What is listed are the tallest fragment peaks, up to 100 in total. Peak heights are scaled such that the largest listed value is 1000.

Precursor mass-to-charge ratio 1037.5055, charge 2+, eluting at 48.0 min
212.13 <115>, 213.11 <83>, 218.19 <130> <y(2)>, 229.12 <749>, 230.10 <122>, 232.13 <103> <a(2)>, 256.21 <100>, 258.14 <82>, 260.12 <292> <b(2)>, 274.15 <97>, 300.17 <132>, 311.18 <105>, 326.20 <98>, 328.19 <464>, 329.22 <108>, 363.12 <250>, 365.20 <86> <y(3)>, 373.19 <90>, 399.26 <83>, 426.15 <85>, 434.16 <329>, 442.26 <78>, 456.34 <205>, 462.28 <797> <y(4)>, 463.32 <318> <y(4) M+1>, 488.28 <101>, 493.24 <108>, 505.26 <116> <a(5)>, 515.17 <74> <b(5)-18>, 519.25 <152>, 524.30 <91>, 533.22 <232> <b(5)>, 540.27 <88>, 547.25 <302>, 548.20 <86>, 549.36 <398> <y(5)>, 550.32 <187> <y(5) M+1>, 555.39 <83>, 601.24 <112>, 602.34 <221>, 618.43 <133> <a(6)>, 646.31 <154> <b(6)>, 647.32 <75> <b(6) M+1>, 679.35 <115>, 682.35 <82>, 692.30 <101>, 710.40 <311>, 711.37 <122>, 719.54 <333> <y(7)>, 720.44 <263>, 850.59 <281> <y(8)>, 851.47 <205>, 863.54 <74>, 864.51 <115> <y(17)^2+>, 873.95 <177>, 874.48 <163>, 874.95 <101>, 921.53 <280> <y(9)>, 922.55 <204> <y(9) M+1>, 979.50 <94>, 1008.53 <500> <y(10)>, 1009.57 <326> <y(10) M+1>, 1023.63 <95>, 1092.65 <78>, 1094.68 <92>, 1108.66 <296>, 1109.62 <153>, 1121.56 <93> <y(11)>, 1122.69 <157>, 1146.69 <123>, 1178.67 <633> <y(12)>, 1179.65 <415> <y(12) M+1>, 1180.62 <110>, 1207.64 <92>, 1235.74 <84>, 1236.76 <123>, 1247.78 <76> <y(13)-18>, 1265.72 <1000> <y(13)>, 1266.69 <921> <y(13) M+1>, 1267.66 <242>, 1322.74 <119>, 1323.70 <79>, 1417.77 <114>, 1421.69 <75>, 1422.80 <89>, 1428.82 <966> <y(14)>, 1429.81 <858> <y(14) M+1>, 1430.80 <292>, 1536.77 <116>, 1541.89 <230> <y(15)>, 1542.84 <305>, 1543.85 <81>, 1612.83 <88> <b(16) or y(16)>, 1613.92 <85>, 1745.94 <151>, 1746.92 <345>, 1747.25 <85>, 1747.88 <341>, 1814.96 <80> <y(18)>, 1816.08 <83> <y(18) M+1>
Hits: {"VC[Carbamidomethyl]SDALYSGLSAMGLSPFAK": 0.99}
Elemental formula: C91H144N22O29S2; Theoretical neutral mass: 2072.9911 Da; Error: +2.6 ppm; Intensity explained: 50%; Bond coverage: 15 of 19; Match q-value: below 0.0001; Protein match: Serine--pyruvate transaminase (Nmar_1731, A9A2V0); Residues: 269-288; Organism: Nitrosopumilus maritimus; Neutral mass: 2072.996 Da; Order taken from the database: V1-C2, D4-A5, G14-L15, A19-K20

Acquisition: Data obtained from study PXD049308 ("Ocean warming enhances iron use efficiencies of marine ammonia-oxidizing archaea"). Taxon: Nitrosopumilus maritimus SCM1. The sample: strain: SCM1; material: whole cells; medium: trace metal clean medium with 1 mM ammonia. Digestion enzyme: trypsin. The mass spectrometer was Orbitrap Fusion. Expect fragment mass errors of up to 0.5 m/z.